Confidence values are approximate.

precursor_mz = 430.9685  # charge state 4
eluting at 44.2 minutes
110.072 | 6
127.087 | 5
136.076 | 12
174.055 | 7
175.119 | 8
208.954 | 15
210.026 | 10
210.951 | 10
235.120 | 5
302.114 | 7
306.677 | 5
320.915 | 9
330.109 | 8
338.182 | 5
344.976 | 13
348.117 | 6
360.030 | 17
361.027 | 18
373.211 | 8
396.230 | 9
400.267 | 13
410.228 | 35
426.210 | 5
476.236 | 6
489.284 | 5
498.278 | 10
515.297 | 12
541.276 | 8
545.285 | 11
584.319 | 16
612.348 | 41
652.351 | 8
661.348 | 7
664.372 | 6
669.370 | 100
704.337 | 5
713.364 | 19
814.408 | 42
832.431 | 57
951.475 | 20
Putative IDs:
1) GPPHGVPQHTEFVYR - very high
Elemental formula: C79H113N23O21
Precursor error: -1.9 ppm
Matched intensity: 34%
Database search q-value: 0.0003
Taxon: Chlamydomonas reinhardtii
Ion assignments: 110.07 [immonium H], 127.09 [a2], 136.08 [immonium Y], 175.12 [y1], 338.18 [y2], 476.24 [y7^2], 545.29 [b6], 584.32 [y4], 713.36 [y5], 814.41 [y6], 832.43 [y14^2], 951.48 [y7]

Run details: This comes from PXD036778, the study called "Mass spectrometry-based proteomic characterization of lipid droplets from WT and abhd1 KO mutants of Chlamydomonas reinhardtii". This sample is of Chlamydomonas reinhardtii origin. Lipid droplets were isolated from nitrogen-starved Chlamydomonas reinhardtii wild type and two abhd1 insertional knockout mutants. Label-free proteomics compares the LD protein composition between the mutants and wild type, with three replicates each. Experimental condition: material: isolated lipid droplets; treatment: nitrogen starvation; genotype: abhd1-2 knockout. The peptides result from digestion with trypsin. Tandem mass spectra were obtained on Q Exactive HF.